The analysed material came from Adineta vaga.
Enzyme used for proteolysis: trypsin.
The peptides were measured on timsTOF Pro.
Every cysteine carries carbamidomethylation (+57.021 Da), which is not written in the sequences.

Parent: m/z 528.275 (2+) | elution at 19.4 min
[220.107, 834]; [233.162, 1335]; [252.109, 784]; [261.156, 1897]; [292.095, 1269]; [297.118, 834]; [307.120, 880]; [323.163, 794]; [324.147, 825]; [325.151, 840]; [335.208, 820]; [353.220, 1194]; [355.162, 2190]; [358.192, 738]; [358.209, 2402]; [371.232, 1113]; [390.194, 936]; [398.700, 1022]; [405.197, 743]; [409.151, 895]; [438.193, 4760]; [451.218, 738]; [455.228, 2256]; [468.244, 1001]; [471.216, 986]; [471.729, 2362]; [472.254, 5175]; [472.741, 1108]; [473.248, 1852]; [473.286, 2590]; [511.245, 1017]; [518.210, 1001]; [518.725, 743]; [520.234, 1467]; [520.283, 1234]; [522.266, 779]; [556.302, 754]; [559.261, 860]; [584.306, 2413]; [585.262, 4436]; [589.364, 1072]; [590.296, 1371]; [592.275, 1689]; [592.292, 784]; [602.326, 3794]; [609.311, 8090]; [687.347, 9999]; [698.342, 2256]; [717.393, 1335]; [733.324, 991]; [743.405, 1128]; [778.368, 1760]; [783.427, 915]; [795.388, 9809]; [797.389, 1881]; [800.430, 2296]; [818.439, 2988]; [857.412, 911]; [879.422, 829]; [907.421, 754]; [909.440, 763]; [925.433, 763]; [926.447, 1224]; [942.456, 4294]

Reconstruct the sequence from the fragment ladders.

For precursor m/z 528.275 and charge 2+: neutral mass 1054.535 Da.

The y-ion series, read from the C-terminus, with a start of 19.018 (water plus a proton):
y ion 358.209: +339.191 = residues not identified by this step
y ion 472.254: +114.045 = N
y ion 609.311: +137.057 = H
y ion 942.456: +333.145 = a gap consistent with F + W
Subtract the last y ion from the whole peptide (MH+): 113.09 = L/I

b ions, from the N-terminus, starting at a proton (1.007):
b2 261.156: +260.149 = a gap consistent with F + L/I
b4 584.306: +323.150 = a gap consistent with H + W
b5 698.342: +114.036 = N
b6 795.388: +97.046 = P
b7 909.440: +114.052 = N
The gap from the last b ion to the whole peptide (MH+, less water) is 128.09, which corresponds to K

b 261.156 plus y 942.456 differs from the neutral mass plus two protons by 147.06 = F
b 261.156 plus y 609.311 differs from the neutral mass plus two protons by 186.08 = W

The matched sequence, IFWHNPNK, has a theoretical mass of 1054.535 Da. Caveat: nothing in these steps tells L from I.

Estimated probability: 0.99
Identified fragments: 795.39 -> b6, 609.31 -> y5, 472.25 -> y4, 942.46 -> y7, 584.31 -> b4, 358.21 -> y3, 471.73 -> y7++, 455.23 -> b7++, 698.34 -> b5, 261.16 -> b2, 778.37 -> b6-NH3, 233.16 -> a2, 471.22 -> int. FWH, 592.29 -> y5-NH3, 909.44 -> b7, 925.43 -> y7-NH3, 556.30 -> a4